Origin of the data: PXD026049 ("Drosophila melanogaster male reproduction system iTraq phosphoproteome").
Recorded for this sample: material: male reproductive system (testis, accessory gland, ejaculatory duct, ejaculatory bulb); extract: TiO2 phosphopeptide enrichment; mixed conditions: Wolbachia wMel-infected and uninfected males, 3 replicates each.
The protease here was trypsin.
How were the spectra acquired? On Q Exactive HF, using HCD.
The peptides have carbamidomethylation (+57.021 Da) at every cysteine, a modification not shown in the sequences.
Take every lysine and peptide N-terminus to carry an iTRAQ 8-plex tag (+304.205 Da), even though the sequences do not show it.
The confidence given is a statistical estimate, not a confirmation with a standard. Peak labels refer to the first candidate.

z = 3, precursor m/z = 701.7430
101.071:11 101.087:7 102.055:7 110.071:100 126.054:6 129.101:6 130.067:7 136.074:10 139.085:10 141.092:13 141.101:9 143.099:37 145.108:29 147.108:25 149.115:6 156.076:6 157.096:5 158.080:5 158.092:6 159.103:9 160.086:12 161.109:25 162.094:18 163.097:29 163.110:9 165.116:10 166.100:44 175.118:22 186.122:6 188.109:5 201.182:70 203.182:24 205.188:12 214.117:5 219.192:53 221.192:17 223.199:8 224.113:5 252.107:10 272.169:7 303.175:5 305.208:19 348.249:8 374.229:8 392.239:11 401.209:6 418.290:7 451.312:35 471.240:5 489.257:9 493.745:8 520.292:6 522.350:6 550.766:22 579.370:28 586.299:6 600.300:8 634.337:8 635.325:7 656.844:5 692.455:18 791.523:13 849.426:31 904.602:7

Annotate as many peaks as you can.
451.312 y1; 522.350 y2; 579.370 y3; 692.455 y4; 791.523 y5; 904.602 y6; 392.239 b1; 520.292 b2; 634.337 b3; 849.426 b5; 493.745 b6^2; 550.766 b7^2; 600.300 b8^2; 656.844 b9^2; 101.071 imm. Q; 110.071 imm. H; 305.208 intact tag

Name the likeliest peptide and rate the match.
SQNTNHNVIVIGAK, probability 0.99